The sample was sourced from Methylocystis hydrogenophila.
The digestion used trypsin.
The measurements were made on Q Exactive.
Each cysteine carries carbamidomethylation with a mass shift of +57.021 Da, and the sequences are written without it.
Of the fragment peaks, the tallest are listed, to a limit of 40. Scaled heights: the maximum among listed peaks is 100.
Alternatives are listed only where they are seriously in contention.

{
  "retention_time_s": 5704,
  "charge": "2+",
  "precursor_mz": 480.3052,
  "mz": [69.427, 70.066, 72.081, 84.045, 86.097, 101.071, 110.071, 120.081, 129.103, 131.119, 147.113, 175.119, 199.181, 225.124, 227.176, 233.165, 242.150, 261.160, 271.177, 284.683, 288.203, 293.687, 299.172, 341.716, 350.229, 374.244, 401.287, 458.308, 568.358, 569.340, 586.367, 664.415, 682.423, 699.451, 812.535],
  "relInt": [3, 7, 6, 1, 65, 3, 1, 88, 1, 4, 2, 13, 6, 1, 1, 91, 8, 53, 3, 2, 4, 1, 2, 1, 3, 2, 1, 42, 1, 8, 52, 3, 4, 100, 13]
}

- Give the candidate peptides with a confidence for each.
  FLLQGLLR (secure, 99%)

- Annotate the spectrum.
  84.045: immonium Q-NH3, 86.097: immonium L/I, 101.071: immonium Q, 120.081: immonium F, 175.119: y1, 199.181: int. LL-CO, 227.176: int. LL, 233.165: a2, 242.150: int. LQ, 261.160: b2, 271.177: y2-NH3, 288.203: y2, 293.687: y5++, 299.172: int. LQG, 341.716: y6-NH3++, 350.229: y6++, 374.244: b3, 401.287: y3, 458.308: y4, 569.340: y5-NH3, 586.367: y5, 682.423: y6-NH3, 699.451: y6, 812.535: y7